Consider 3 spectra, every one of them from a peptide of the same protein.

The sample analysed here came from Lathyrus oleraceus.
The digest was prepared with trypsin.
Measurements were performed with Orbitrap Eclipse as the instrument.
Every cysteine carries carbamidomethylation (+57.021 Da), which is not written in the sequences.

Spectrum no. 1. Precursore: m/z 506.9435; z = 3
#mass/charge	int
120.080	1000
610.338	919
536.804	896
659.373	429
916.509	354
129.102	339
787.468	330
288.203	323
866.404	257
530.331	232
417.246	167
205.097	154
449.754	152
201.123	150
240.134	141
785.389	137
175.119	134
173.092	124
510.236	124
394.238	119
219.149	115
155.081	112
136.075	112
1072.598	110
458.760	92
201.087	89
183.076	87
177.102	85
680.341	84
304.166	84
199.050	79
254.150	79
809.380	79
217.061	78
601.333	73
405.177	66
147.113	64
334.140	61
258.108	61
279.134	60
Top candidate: EAVFGVEKEIEIR - 99%
Identified fragments: immonium F at 120.080, a(2) at 173.092, y(1) at 175.119, int(FG-CO) at 177.102, b(2)-H2O at 183.076, b(2) at 201.087, int(FG) at 205.097, y(2) at 288.203, int(VFG) at 304.166, y(6)++ at 394.238, y(3) at 417.246, y(7)-H2O++ at 449.754, y(7)++ at 458.760, y(4) at 530.331, y(9)++ at 536.804, y(10)-H2O++ at 601.333, y(10)++ at 610.338, y(5) at 659.373, y(6) at 787.468, y(7) at 916.509, y(9) at 1072.598

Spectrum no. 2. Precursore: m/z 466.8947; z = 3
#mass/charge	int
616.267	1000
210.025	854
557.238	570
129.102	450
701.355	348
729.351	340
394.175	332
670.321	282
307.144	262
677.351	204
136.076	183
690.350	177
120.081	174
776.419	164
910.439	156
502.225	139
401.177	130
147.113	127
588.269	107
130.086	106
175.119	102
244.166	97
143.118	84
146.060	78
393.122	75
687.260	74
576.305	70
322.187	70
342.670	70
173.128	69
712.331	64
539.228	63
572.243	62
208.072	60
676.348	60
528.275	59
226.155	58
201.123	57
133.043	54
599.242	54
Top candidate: REDTNILYSCK - 99%
Identified fragments: y(1)-H2O at 129.102, y(1)-NH3 at 130.086, immonium C(cam) at 133.043, immonium Y at 136.076, y(1) at 147.113, y(2) at 307.144, y(3) at 394.175, b(3) at 401.177, b(4) at 502.225, y(4)-H2O at 539.228, y(4) at 557.238, a(5) at 588.269, b(5)-NH3 at 599.242, b(5) at 616.267, y(5) at 670.321, a(6) at 701.355, b(6)-NH3 at 712.331, b(6) at 729.351

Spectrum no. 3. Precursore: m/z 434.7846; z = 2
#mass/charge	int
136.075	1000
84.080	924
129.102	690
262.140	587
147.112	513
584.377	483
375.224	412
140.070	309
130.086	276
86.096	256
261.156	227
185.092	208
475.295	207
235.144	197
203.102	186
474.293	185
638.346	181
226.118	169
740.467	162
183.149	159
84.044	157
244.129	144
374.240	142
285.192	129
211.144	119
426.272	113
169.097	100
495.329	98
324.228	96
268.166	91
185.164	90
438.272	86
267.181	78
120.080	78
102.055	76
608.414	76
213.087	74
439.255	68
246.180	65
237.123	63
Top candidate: KGVPLLNK - 99%
Identified fragments: immonium K-NH3 at 84.080, immonium L/I at 86.096, y(1)-H2O at 129.102, y(1)-NH3 at 130.086, y(1) at 147.112, b(2)-NH3 at 169.097, y(2)-NH3 at 244.129, y(2) at 261.156, b(3)-H2O at 267.181, b(3)-NH3 at 268.166, b(3) at 285.192, int(PLL) at 324.228, y(3) at 374.240, prec-NH3++ at 426.272, int(PLLN) at 438.272, b(5) at 495.329, y(5) at 584.377, b(6) at 608.414, y(7) at 740.467

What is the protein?
Chaperone protein dnaJ A6 (KIW84_052724, A0A9D4WQT0, Pisum sativum).

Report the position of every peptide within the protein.
EAVFGVEKEIEIR (294-306), REDTNILYSCK (428-438), KGVPLLNK (478-485).

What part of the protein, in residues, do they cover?
32 of 528 residues; coverage 6%.